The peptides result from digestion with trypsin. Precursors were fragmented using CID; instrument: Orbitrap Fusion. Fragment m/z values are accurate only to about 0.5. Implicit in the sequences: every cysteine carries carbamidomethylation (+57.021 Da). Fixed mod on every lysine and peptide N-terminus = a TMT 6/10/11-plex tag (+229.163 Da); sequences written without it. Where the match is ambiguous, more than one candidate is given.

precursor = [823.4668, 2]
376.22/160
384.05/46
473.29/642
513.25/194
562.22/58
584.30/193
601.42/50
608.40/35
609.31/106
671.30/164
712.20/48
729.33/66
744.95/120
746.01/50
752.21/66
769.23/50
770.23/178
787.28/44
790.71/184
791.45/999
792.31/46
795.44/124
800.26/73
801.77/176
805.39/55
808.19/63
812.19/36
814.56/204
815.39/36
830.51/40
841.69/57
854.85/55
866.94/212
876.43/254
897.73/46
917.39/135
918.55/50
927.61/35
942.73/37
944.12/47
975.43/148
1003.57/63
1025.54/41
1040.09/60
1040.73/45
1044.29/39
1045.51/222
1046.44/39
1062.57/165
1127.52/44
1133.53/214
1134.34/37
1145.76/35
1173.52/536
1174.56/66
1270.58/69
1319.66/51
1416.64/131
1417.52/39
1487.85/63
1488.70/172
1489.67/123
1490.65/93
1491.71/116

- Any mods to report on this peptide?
  Negative.

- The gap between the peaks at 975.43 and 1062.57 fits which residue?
  Between the peaks lies a gap of 87.14, matching serine (S), for which the residue mass is 87.03.

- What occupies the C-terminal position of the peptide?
  Lysine, written K.

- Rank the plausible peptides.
  PGEASVFQQPK
Posterior probability: 0.99

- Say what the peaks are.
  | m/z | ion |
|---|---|
| 376.22 | y1 |
| 384.05 | b2 |
| 473.29 | y2 |
| 513.25 | b3 |
| 584.30 | b4 |
| 601.42 | y3 |
| 671.30 | b5 |
| 729.33 | y4 |
| 770.23 | b6 |
| 814.56 | parent-H2O^2 |
| 876.43 | y5 |
| 917.39 | b7 |
| 918.55 | b7+i |
| 975.43 | y6 |
| 1045.51 | b8 |
| 1046.44 | b8+i |
| 1062.57 | y7 |
| 1133.53 | y8 |
| 1134.34 | y8+i |
| 1173.52 | b9 |
| 1174.56 | b9+i |
| 1270.58 | b10 |
| 1319.66 | y10 |

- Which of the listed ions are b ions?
  b2, b3, b4, b5, b6, b7, b8, b9 and b10.

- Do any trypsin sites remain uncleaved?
  None were missed.